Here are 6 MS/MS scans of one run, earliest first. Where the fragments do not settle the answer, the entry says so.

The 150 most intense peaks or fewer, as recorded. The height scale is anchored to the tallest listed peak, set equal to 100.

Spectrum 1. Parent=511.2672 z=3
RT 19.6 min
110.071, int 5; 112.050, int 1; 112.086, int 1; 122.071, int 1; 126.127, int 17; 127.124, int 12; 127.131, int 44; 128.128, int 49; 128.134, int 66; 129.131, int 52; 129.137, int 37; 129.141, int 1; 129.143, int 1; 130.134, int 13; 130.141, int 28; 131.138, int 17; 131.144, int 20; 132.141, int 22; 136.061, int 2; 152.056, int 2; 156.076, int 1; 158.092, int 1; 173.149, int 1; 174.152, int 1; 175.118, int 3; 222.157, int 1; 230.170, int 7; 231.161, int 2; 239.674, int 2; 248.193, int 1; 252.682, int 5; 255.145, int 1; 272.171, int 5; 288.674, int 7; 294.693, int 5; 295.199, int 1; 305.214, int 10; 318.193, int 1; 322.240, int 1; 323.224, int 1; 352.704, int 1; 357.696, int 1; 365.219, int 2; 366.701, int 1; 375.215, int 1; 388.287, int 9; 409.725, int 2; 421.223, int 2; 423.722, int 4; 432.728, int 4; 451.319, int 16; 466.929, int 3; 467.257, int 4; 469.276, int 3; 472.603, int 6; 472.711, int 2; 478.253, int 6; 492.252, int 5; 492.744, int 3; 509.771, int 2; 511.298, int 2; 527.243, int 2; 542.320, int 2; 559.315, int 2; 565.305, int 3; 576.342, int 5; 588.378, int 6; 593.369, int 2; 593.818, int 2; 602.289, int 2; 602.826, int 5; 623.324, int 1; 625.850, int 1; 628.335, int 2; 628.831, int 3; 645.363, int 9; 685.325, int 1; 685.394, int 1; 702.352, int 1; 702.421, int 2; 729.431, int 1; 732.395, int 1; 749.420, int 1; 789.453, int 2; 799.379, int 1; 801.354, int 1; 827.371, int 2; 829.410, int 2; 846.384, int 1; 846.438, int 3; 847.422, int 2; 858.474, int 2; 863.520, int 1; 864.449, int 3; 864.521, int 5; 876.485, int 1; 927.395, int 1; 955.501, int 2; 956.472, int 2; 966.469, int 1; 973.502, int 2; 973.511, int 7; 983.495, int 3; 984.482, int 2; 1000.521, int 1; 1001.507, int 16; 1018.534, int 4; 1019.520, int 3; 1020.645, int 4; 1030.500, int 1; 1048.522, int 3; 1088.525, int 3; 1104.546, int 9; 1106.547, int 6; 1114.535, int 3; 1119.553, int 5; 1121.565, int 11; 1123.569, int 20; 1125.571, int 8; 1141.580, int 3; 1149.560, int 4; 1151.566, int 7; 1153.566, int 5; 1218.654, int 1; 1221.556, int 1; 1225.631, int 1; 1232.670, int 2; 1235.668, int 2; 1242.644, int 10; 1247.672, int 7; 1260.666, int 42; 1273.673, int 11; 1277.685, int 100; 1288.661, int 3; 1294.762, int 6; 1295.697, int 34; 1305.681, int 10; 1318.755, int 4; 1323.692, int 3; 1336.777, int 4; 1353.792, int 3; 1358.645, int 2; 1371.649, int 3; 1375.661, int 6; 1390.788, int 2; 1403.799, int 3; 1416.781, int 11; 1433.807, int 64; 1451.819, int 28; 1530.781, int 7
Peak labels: [(451.319, "y1"), (588.378, "y2"), (294.693, "y2++"), (702.421, "y3"), (789.453, "y4"), (231.161, "b1++"), (576.342, "b2"), (288.674, "b2++"), (472.711, "b5++"), (685.394, "y3-NH3"), (858.474, "y5-H3PO4"), (973.502, "y6-H3PO4"), (559.315, "b2-NH3"), (645.363, "b3-H3PO4"), (732.395, "b4-H3PO4"), (366.701, "b4-H3PO4++"), (846.438, "b5-H3PO4"), (927.395, "b5-NH3"), (423.722, "b5-H3PO4++"), (983.495, "b6-H3PO4"), (492.252, "b6-H3PO4++"), (110.071, "imm H"), (112.086, "imm R-NH3"), (305.214, "intact tag"), (126.127, "reporter ion"), (127.124, "reporter ion"), (127.131, "reporter ion"), (128.128, "reporter ion"), (128.134, "reporter ion"), (129.131, "reporter ion"), (129.137, "reporter ion"), (129.141, "reporter ion"), (129.143, "reporter ion"), (130.134, "reporter ion"), (130.141, "reporter ion"), (131.138, "reporter ion"), (131.144, "reporter ion"), (132.141, "reporter ion")]
Likeliest peptide: (tmtpro)-RDS(ph)SNHK(tmtpro) (confidence 0.85)
Protein: Neurogenic locus notch homolog protein 2 (Notch2, O35516)

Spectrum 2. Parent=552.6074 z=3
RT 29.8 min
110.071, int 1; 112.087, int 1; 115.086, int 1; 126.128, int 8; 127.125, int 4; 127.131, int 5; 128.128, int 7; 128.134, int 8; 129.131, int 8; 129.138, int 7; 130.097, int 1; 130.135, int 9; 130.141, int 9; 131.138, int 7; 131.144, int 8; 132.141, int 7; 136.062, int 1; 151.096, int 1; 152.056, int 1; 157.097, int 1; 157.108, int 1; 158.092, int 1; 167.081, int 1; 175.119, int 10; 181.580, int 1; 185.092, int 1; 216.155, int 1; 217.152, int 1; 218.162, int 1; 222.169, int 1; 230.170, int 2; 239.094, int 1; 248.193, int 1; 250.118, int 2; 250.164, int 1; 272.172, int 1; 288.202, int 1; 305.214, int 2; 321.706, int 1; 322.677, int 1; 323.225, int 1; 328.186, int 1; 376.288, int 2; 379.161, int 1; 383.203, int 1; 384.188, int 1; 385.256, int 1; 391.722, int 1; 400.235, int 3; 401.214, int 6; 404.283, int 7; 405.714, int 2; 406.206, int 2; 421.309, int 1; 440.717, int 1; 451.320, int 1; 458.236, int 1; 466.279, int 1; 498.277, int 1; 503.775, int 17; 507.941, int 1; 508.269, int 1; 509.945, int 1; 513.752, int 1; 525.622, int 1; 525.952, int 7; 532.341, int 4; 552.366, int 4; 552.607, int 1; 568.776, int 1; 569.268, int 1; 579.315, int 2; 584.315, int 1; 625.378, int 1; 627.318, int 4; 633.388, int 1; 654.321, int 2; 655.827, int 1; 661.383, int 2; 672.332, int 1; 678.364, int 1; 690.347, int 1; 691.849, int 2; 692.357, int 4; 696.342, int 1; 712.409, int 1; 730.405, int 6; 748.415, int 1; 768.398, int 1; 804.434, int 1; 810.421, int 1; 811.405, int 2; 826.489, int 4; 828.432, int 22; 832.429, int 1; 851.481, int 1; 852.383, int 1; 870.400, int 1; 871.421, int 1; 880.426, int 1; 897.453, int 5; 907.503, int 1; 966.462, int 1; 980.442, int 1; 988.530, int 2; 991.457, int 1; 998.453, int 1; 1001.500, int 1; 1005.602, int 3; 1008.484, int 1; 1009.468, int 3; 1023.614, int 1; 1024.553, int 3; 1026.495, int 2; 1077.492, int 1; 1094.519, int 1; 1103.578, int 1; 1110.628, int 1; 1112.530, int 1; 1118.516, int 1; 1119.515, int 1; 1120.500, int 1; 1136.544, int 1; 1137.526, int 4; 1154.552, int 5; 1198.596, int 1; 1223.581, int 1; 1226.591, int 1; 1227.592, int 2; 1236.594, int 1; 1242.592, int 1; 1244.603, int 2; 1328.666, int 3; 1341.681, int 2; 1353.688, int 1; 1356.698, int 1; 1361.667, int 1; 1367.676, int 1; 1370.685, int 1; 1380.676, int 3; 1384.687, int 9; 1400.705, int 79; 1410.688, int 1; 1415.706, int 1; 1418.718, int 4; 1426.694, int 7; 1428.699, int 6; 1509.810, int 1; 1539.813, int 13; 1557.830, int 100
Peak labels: [(175.119, "y1"), (401.214, "y3"), (322.677, "y5++"), (828.432, "y7"), (404.283, "b1"), (532.341, "b2"), (661.383, "b3"), (157.108, "y1-H2O"), (158.092, "y1-NH3"), (383.203, "y3-H2O"), (384.188, "y3-NH3"), (627.318, "y5-NH3"), (810.421, "y7-H2O"), (811.405, "y7-NH3"), (405.714, "y7-H2O++"), (406.206, "y7-NH3++"), (897.453, "y8-H3PO4"), (1026.495, "y9-H3PO4"), (513.752, "y9-H3PO4++"), (1154.552, "y10-H3PO4"), (730.405, "b4-H3PO4"), (579.315, "b8-H3PO4++"), (692.357, "b10-H3PO4++"), (376.288, "a1"), (633.388, "a3"), (552.607, "precursor+++"), (654.321, "internal-PSSRPE"), (112.087, "imm R-NH3"), (305.214, "intact tag"), (126.128, "reporter ion"), (127.125, "reporter ion"), (127.131, "reporter ion"), (128.128, "reporter ion"), (128.134, "reporter ion"), (129.131, "reporter ion"), (129.138, "reporter ion"), (130.135, "reporter ion"), (130.141, "reporter ion"), (131.138, "reporter ion"), (131.144, "reporter ion"), (132.141, "reporter ion")]
Likeliest peptide: (tmtpro)-VQES(ph)PSSRPER (confidence 0.99)
Protein: RIKEN cDNA 2900026A02 gene (2900026A02Rik, A0A1B0GR85)

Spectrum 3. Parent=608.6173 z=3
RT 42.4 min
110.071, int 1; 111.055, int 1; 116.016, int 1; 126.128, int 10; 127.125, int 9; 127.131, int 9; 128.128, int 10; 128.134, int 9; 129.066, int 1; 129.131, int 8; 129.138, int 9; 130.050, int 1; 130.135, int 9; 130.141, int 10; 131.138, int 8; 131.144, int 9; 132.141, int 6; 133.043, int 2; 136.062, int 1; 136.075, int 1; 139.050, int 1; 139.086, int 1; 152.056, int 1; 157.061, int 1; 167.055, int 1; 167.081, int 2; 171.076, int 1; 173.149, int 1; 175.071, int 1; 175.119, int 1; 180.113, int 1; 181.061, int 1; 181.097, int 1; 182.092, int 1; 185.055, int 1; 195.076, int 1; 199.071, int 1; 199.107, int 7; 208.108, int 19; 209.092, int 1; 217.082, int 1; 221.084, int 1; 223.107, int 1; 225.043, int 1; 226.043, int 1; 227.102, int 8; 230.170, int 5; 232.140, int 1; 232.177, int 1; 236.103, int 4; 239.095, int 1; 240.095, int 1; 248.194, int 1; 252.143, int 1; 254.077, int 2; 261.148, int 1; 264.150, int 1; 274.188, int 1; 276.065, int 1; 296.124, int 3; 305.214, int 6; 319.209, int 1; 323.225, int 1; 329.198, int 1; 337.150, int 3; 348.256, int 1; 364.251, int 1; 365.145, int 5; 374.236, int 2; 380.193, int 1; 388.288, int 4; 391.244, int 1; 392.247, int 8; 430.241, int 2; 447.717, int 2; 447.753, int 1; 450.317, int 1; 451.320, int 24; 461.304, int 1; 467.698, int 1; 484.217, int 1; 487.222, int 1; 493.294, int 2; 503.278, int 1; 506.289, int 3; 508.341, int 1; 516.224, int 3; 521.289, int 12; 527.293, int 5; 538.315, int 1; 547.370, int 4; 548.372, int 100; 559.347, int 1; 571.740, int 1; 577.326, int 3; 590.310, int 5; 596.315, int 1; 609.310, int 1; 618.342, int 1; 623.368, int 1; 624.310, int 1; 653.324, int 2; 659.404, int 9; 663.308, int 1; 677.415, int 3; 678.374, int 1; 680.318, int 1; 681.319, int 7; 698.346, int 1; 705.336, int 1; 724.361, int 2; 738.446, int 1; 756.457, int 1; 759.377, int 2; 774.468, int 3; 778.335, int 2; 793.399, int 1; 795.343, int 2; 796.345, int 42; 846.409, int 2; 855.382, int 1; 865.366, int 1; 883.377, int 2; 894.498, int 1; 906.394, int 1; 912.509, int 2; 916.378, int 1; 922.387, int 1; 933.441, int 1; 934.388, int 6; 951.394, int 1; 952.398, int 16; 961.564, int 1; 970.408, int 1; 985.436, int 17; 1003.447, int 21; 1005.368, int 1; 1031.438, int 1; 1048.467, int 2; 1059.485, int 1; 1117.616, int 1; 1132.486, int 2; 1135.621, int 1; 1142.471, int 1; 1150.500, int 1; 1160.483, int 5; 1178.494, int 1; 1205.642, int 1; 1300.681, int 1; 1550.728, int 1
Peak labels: [(451.320, "y1"), (548.372, "y2"), (677.415, "y3"), (774.468, "y4"), (392.247, "b1"), (521.289, "b2"), (681.319, "b3"), (796.345, "b4"), (883.377, "b5"), (659.404, "y3-H2O"), (756.457, "y4-H2O"), (503.278, "b2-H2O"), (663.308, "b3-H2O"), (778.335, "b4-H2O"), (865.366, "b5-H2O"), (952.398, "b6-H3PO4"), (1178.494, "b8-H3PO4"), (364.251, "a1"), (493.294, "a2"), (653.324, "a3"), (855.382, "a5"), (199.107, "internal-PE-CO"), (209.092, "internal-PE-H2O"), (227.102, "internal-PE"), (276.065, "internal-C(cam)D"), (133.043, "imm C(cam)"), (305.214, "intact tag"), (126.128, "reporter ion"), (127.125, "reporter ion"), (127.131, "reporter ion"), (128.128, "reporter ion"), (128.134, "reporter ion"), (129.131, "reporter ion"), (129.138, "reporter ion"), (130.135, "reporter ion"), (130.141, "reporter ion"), (131.138, "reporter ion"), (131.144, "reporter ion"), (132.141, "reporter ion")]
Likeliest peptide: (tmtpro)-SEC(cam)DSS(ph)PEPK(tmtpro) (confidence 0.98)
Protein: Serine/arginine repetitive matrix protein 2 (Srrm2, Q8BTI8)

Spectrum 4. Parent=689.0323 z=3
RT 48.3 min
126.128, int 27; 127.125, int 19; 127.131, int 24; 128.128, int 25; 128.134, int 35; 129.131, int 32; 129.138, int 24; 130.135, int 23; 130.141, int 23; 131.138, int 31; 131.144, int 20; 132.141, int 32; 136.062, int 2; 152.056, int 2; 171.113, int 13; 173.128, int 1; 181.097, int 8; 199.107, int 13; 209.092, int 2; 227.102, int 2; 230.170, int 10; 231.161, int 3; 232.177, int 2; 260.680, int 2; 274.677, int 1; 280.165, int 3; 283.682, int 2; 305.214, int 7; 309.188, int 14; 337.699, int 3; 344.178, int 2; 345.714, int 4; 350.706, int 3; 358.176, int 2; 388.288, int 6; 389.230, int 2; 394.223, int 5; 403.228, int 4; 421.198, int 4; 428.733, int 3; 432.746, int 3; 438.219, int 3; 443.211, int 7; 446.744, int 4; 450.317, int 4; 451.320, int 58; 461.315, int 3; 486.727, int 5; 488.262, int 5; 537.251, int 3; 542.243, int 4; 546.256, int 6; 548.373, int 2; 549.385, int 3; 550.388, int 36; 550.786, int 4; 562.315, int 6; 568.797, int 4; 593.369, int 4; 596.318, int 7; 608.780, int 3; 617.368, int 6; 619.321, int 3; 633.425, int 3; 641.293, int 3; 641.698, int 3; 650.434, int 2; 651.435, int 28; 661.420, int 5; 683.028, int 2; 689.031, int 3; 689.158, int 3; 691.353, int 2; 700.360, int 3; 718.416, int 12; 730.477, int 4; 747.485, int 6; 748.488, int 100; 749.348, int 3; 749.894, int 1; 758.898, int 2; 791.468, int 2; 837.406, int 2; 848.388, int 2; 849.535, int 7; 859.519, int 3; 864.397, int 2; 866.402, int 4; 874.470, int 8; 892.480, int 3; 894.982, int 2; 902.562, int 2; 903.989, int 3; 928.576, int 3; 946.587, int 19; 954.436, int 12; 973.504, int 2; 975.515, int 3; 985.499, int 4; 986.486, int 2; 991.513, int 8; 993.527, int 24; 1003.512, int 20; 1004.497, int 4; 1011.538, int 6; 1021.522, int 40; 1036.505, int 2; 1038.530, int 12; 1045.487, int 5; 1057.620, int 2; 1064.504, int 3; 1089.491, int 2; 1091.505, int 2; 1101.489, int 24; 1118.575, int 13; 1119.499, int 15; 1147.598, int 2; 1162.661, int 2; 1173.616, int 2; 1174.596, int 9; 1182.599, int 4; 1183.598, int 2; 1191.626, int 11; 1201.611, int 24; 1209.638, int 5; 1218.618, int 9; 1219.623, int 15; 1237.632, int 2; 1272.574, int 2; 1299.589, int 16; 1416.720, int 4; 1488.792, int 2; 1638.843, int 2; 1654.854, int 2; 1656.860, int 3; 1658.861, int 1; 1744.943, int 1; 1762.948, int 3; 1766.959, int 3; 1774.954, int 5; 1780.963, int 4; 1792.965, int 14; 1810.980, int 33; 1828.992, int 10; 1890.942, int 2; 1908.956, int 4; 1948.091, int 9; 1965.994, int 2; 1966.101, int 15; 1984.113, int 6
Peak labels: [(451.320, "y1"), (550.388, "y2"), (651.435, "y3"), (748.488, "y4"), (849.535, "y5"), (946.587, "y6"), (1162.661, "y8"), (461.315, "b1"), (231.161, "b1++"), (274.677, "b2++"), (358.176, "b3++"), (1119.499, "b7"), (608.780, "b8++"), (633.425, "y3-H2O"), (730.477, "y4-H2O"), (928.576, "y6-H2O"), (1057.620, "y7-H2O"), (617.368, "b3-H3PO4"), (309.188, "b3-H3PO4++"), (718.416, "b4-H3PO4"), (403.228, "b5-H3PO4++"), (443.211, "b5-H2O++"), (892.480, "b6-H3PO4"), (446.744, "b6-H3PO4++"), (486.727, "b6-H2O++"), (1021.522, "b7-H3PO4"), (1101.489, "b7-H2O"), (1118.575, "b8-H3PO4"), (1219.623, "b9-H3PO4"), (1299.589, "b9-H2O"), (749.348, "b11-H2O++"), (758.898, "b12-H3PO4++"), (1091.505, "a7"), (683.028, "precursor-H2O+++"), (689.031, "precursor+++"), (171.113, "internal-PT-CO"), (181.097, "internal-PT-H2O"), (199.107, "internal-PT"), (209.092, "internal-EP-H2O"), (227.102, "internal-EP"), (305.214, "intact tag"), (126.128, "reporter ion"), (127.125, "reporter ion"), (127.131, "reporter ion"), (128.128, "reporter ion"), (128.134, "reporter ion"), (129.131, "reporter ion"), (129.138, "reporter ion"), (130.135, "reporter ion"), (130.141, "reporter ion"), (131.138, "reporter ion"), (131.144, "reporter ion"), (132.141, "reporter ion")]
Likeliest peptide: (tmtpro)-RSS(ph)TSSEPTPTVK(tmtpro) (confidence 0.65); else (tmtpro)-RS(ph)STSSEPTPTVK(tmtpro) (confidence 0.30)
The doubt is over which residue is modified.
Protein: Cytospin-A (Specc1l, Q2KN98)

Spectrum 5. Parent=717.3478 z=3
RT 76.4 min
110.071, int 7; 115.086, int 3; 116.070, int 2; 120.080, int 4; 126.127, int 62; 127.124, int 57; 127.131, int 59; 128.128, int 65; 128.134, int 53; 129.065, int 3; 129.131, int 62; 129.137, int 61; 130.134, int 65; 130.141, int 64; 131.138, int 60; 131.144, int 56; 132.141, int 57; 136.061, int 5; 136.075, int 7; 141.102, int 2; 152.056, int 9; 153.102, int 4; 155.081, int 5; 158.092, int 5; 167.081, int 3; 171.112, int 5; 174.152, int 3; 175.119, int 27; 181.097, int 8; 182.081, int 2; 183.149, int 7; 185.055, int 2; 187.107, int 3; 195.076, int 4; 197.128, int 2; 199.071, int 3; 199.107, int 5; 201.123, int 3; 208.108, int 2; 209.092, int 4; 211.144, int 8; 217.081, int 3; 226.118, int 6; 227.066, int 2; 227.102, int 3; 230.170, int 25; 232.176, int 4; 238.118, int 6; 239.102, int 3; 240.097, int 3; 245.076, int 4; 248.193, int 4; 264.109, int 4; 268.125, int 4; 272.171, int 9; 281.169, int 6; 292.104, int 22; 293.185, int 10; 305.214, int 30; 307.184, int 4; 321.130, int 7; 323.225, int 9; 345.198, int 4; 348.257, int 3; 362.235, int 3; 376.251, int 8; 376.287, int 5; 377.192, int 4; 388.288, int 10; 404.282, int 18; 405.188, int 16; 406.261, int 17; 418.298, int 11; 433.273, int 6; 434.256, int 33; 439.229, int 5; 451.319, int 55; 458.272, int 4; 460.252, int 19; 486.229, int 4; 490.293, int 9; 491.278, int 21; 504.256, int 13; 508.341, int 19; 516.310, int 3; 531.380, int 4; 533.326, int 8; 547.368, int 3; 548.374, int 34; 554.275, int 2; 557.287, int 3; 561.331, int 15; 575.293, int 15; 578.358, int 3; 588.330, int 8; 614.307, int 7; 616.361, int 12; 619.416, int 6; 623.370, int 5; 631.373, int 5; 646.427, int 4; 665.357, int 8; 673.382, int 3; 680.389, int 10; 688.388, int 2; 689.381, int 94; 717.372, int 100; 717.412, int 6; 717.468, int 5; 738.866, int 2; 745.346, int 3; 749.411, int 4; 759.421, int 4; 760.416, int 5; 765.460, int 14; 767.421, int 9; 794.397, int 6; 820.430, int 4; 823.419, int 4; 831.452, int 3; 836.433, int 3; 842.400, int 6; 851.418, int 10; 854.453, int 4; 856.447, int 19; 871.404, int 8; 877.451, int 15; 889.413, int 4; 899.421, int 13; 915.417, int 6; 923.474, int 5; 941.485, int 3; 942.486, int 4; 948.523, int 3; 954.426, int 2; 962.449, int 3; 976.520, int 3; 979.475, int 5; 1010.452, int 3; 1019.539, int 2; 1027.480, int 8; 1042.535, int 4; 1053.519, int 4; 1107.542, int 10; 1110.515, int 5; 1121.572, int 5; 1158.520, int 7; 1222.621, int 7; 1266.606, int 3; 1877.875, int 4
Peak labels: [(175.119, "y1"), (272.171, "y2"), (557.287, "y5"), (614.307, "y6"), (745.346, "y7"), (842.400, "y8"), (899.421, "y9"), (1027.480, "y10"), (376.251, "b1"), (433.273, "b2"), (490.293, "b3"), (561.331, "b4"), (820.430, "b6"), (877.451, "b7"), (976.520, "b8"), (158.092, "y1-NH3"), (1010.452, "y10-NH3"), (1110.515, "y11-CH4SO"), (1266.606, "y13-CH4SO"), (348.257, "a1"), (948.523, "a8"), (305.214, "intact tag"), (126.127, "reporter ion"), (127.124, "reporter ion"), (127.131, "reporter ion"), (128.128, "reporter ion"), (128.134, "reporter ion"), (129.131, "reporter ion"), (129.137, "reporter ion"), (130.134, "reporter ion"), (130.141, "reporter ion"), (131.138, "reporter ion"), (131.144, "reporter ion"), (132.141, "reporter ion")]
Likeliest peptide: (tmtpro)-AGGAQMGVM(ox)QGPMGPMGPR (confidence 0.99)
Protein: Collagen alpha-1(II) chain (Col2a1, P28481)

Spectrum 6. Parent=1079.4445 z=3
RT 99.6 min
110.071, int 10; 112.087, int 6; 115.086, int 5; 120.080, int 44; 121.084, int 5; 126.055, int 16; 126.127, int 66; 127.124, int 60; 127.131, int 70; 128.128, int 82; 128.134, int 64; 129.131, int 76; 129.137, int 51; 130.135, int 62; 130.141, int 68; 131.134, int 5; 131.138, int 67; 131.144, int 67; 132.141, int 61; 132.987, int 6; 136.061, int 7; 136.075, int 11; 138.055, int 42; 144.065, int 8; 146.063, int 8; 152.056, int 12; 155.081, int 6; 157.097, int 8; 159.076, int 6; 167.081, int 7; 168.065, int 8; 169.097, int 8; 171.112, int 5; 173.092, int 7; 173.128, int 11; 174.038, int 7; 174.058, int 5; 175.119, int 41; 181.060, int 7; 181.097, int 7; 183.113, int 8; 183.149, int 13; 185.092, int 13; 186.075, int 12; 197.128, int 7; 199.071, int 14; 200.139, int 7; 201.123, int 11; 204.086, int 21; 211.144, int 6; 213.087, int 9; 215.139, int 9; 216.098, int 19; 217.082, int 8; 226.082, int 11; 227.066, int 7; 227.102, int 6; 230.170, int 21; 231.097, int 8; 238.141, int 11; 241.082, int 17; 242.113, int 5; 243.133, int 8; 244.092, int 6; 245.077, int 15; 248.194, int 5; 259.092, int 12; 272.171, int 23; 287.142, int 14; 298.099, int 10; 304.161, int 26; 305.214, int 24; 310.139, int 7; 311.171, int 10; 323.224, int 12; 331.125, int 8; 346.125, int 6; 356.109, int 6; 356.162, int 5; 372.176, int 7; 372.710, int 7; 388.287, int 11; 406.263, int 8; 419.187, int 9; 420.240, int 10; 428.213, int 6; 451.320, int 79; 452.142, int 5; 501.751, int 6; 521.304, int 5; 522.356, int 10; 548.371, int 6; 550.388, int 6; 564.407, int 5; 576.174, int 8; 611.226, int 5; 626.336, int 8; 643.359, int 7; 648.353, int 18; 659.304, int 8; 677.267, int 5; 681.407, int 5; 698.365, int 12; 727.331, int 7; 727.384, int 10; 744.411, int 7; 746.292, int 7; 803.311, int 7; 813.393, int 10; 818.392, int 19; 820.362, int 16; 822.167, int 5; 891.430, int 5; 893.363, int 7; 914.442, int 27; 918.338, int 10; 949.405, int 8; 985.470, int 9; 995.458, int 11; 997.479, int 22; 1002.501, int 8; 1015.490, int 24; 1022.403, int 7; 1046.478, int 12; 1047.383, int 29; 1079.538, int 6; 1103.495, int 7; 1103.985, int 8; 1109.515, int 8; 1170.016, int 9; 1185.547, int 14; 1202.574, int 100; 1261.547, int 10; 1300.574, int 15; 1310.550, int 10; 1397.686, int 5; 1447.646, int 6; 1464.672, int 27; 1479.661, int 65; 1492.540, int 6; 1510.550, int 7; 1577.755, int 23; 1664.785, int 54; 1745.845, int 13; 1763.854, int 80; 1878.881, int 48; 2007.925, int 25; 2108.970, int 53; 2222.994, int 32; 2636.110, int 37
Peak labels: [(175.119, "y1"), (272.171, "y2"), (643.359, "y5"), (744.411, "y6"), (372.710, "y6++"), (1002.501, "y8"), (501.751, "y8++"), (1202.574, "y10"), (659.304, "y11++"), (1464.672, "y12"), (1577.755, "y13"), (1664.785, "y14"), (1763.854, "y15"), (1878.881, "y16"), (2007.925, "y17"), (2108.970, "y18"), (1170.016, "y20++"), (174.058, "b1"), (287.142, "b2"), (626.336, "y5-NH3"), (727.384, "y6-NH3"), (985.470, "y8-NH3"), (1185.547, "y10-NH3"), (1300.574, "y11-NH3"), (1447.646, "y12-NH3"), (1745.845, "y15-H2O"), (995.458, "y17-H2O++"), (1046.478, "y18-NH3++"), (1103.495, "y19-H2O++"), (1261.547, "y22-H3PO4++"), (356.162, "b3-H2O"), (146.063, "a1"), (173.128, "internal-LS-CO"), (183.113, "internal-LS-H2O"), (199.071, "internal-DT-H2O"), (201.123, "internal-LS"), (213.087, "internal-TE-H2O"), (216.098, "internal-SQ"), (217.082, "internal-DT"), (227.066, "internal-ED-H2O"), (231.097, "internal-TE"), (241.082, "internal-EE-H2O"), (244.092, "internal-QD"), (245.077, "internal-ED"), (259.092, "internal-EE"), (331.125, "internal-SQD"), (346.125, "internal-DTE"), (112.087, "imm R-NH3"), (120.080, "imm F"), (126.127, "reporter ion"), (127.124, "reporter ion"), (127.131, "reporter ion"), (128.128, "reporter ion"), (128.134, "reporter ion"), (129.131, "reporter ion"), (129.137, "reporter ion"), (130.135, "reporter ion"), (130.141, "reporter ion"), (131.134, "reporter ion"), (131.138, "reporter ion"), (131.144, "reporter ion"), (132.141, "reporter ion"), (121.084, "imm F iso1")]
Likeliest peptide: (ac)-MLSQDS(ph)NDDTEDVSLFDAEEETTNRPR (confidence 0.80); else (ac)-MLSQDSNDDT(ph)EDVSLFDAEEETTNRPR (confidence 0.10)
The doubt is over which residue is modified.
Protein: Golgi apparatus membrane protein TVP23 homolog B (Tvp23b, Q9D8T4)

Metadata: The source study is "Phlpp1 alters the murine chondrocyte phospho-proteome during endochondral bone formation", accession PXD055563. The origin of the sample is Mus musculus. Sample conditions: material: chondrocytes; extract: phosphopeptide enriched (Fe-NTA); fraction: 08. The sample was digested using trypsin. Spectra were acquired on Orbitrap Fusion Lumos.